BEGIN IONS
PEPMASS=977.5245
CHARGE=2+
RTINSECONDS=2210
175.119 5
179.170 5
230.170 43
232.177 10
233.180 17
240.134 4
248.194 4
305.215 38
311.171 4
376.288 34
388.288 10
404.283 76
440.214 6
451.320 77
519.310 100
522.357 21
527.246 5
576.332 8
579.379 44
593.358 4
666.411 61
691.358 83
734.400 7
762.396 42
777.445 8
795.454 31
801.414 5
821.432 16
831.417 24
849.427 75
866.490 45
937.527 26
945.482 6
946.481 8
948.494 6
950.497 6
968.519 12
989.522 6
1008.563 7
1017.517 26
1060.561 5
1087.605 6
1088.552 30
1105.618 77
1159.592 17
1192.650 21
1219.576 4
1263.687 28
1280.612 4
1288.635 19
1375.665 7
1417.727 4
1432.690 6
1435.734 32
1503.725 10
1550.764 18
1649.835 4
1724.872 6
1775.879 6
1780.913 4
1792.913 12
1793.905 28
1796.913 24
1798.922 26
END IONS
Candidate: [+304.2071]-VN[+0.9840]GDASPAAAESGAK[+304.2071] [0.99]
PTMs: a TMTpro tag on the N-terminus, deamidation on N2 and a TMTpro tag on K15; Molecular formula: C70[13C]14H138N18[15N]4O30; Theoretical neutral mass: 1953.0300 Da; Explained intensity: 83%; Cleavages seen: 14 of 14; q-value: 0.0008
Annotation: [(451.320, "y1"), (522.357, "y2"), (579.379, "y3"), (666.411, "y4"), (795.454, "y5"), (866.490, "y6"), (937.527, "y7"), (1008.563, "y8"), (1105.618, "y9"), (1192.650, "y10"), (1263.687, "y11"), (1435.734, "y13"), (1550.764, "y14"), (404.283, "b1"), (519.310, "b2"), (576.332, "b3"), (691.358, "b4"), (762.396, "b5"), (849.427, "b6"), (946.481, "b7"), (1017.517, "b8"), (1088.552, "b9"), (1159.592, "b10"), (1288.635, "b11"), (1375.665, "b12"), (1432.690, "b13"), (1503.725, "b14"), (777.445, "y5-H2O"), (1087.605, "y9-H2O"), (1417.727, "y13-H2O"), (831.417, "b6-H2O"), (376.288, "a1"), (734.400, "a5"), (821.432, "a6"), (989.522, "a8"), (1060.561, "a9"), (968.519, "precursor-H2O(2+)"), (240.134, "internal PAA"), (311.171, "internal PAAA"), (440.214, "internal PAAAE"), (527.246, "internal PAAAES"), (305.215, "cleaved tag")]

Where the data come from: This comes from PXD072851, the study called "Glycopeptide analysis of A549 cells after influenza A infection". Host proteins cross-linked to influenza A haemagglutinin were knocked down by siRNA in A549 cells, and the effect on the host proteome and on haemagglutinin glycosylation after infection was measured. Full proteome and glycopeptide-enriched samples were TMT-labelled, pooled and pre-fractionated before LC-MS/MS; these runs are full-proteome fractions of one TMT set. Sample conditions: organism: Homo sapiens; influenza A virus; strain: A549; material: cells; fraction: F14. Enzymatic digestion was performed using trypsin. Fragmentation | HCD.